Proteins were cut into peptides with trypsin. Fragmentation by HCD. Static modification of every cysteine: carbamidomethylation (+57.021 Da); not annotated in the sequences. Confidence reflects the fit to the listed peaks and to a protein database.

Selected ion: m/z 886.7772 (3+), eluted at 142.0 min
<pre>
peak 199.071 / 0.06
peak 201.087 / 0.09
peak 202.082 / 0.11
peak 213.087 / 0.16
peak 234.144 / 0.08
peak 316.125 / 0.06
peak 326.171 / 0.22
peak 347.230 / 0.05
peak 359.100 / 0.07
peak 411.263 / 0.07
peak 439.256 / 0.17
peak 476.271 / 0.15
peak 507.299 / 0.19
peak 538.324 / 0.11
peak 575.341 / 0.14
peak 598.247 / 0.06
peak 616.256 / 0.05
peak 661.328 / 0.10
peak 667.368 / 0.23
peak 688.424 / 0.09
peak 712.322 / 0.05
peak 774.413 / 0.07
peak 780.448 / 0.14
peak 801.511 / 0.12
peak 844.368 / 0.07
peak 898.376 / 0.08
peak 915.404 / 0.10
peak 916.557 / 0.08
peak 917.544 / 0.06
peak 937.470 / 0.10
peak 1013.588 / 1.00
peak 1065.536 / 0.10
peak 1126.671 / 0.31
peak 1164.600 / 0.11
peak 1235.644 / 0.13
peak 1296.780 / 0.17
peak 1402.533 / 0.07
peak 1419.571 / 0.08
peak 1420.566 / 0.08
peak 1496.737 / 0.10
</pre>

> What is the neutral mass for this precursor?
2657.310 Da, from (m/z − 1.00728) × 3.

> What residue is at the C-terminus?
K, that is, lysine.

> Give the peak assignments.
1013.588 (y9), 1126.671 (y10), 667.368 (internal PDLLVE), 326.171 (internal LPD), 507.299 (y9(2+)), 1296.780 (y12), 439.256 (internal ILPD), 213.087 (internal PD), 476.271 (y4), 575.341 (y5), 801.511 (y7), 538.324 (internal PDLLV), 202.082 (internal NS), 915.404 (b9), 201.087 (b2), 688.424 (y6), 1420.566 (b14+i), 234.144 (y2), 1419.571 (b14), 898.376 (b9-NH3), 1402.533 (b14-NH3), 844.368 (b8), 598.247 (b6-H2O), 347.230 (y3), 616.256 (b6), 712.322 (b7-NH3)

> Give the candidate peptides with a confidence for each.
EAVDNSLDACESAGILPDLLVEISK
Reliability: very high

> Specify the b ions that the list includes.
b2, b6, b8, b9 and b14.

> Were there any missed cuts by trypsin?
Missed sites: 0.